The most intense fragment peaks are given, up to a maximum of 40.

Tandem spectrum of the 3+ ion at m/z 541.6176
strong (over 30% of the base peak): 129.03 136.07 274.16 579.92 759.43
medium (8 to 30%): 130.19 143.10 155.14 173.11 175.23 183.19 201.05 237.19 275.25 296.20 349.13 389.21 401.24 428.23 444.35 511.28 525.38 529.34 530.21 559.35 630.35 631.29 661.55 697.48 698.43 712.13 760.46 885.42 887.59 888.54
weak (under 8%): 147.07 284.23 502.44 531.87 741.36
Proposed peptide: EATYTGIKEAGIDVR
Assignment confidence: 0.99
Other candidates: -
Modified residues: none; Mass error: -0.1 ppm; Matched intensity: 68%; Source protein: Methionine aminopeptidase 2B (MAP2B, Q56Y85); Organism: Arabidopsis thaliana; Order taken from the database: E1-A2, G6-I7
Ions assigned:
y1	175.23
y2	274.16
y3	389.21
y4	502.44
y5	559.35
y6	630.35
y7	759.43
y8	887.59
y8(2+)	444.35
y10(2+)	529.34
y11(2+)	579.92
y12(2+)	661.55
y13(2+)	712.13
b2	201.05
y7-18	741.36
b2-18	183.19
b3-18	284.23
a2	173.11
immonium Y	136.07
y6 M+1	631.29
y7 M+1	760.46
y8 M+1	888.54

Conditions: organism=Arabidopsis thaliana. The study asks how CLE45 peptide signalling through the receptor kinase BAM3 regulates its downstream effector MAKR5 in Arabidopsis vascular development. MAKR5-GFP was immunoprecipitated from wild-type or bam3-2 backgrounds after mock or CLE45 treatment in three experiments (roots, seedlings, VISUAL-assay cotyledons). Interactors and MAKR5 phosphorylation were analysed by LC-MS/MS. The proteins underwent trypsin digestion. MS/MS acquired on Orbitrap Fusion. Expect fragment mass errors of up to 0.5 m/z.